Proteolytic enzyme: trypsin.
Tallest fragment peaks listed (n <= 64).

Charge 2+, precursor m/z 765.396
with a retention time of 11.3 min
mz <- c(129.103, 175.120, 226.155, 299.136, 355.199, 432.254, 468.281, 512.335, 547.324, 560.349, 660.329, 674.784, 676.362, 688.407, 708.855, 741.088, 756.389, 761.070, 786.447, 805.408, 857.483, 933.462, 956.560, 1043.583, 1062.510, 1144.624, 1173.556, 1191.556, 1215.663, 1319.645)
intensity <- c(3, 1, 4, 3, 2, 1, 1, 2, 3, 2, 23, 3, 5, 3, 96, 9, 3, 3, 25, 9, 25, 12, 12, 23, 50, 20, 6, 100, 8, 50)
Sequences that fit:
- IPKEEQEETSAIR - 99%
Modified residues: none
Elemental formula: C64H108N18O25
Theoretical neutral mass: 1528.7733 Da
Bonds covered: 9 of 12
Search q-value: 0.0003
Precursor neutral mass: 1528.777 Da
Order taken from the database: T9-I12
Annotated peaks:
1191.556 → y10
708.855 → y12^2
1062.510 → y9
1319.645 → y11
660.329 → y11^2
933.462 → y8
805.408 → y7
1173.556 → y10-H2O
676.362 → y6
226.155 → internal-PK
547.324 → y5
756.389 → precursor-H2O^2
355.199 → internal-PKE
468.281 → b4
175.120 → y1